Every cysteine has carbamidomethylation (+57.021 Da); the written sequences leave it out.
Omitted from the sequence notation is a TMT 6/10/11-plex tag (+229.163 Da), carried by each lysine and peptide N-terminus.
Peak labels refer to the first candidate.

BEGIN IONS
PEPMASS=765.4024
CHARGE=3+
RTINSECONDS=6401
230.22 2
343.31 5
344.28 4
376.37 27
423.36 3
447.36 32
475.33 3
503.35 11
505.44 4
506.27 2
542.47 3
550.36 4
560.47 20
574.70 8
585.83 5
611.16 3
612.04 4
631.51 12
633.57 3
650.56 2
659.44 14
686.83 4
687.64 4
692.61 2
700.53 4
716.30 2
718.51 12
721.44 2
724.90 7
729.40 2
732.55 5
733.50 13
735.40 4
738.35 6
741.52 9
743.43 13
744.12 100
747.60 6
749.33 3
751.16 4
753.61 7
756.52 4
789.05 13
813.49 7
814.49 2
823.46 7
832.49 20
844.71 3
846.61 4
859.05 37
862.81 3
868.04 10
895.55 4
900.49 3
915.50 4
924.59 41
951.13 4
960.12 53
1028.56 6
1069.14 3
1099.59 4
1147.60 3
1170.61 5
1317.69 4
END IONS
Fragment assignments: 376.37 y1 +K, 447.36 y2 +A, 560.47 y3 +L, 631.51 y4 +A, 718.51 y5 +S, 846.61 y6 +Q, 741.52 y12++, 813.49 b6, 900.49 b7 +S, 1028.56 b8 +Q, 1099.59 b9 +A, 550.36 b9++, 1170.61 b10 +A, 585.83 b10++, 1317.69 b11 +M[Oxidation], 659.44 b11++, 724.90 b12++ +M, 868.04 b15++ +QSA, 924.59 b16++ +L, 960.12 b17++ +A, 542.47 y3-H2O, 423.36 b2-H2O, 823.46 b14-H2O++, 859.05 b15-H2O++, 915.50 b16-H2O++, 789.05 b13++ or y13-H2O++, 832.49 b14++ or y14-H2O++, 814.49 b6 13C
Best candidate: NPDGSLSQAAM[Oxidation]MQSALAK
Probability: 0.95
Mods: oxidation on M11; Elemental formula: C90[13C]8H166N24[15N]2O32S2; Cleavages seen: 12 of 17; Source protein: ATP-dependent RNA helicase DHX8 (DHX8, Q14562); Location: 467-484

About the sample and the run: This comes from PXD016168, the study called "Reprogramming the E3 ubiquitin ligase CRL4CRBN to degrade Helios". Biological source: Homo sapiens. Sample details: run type: fraction series; strain: Jurkat; material: cells; health: T-cell acute lymphoblastic leukemia cell line; time: 4 hours; tmt channels: vehicle (DMSO) x3, ALV1 1 µM, ALV2 1 µM; fraction: 9. Cleaved with trypsin. Setup: Orbitrap Fusion Lumos, CID. Fragment masses are of low resolution, good to about 0.5 m/z.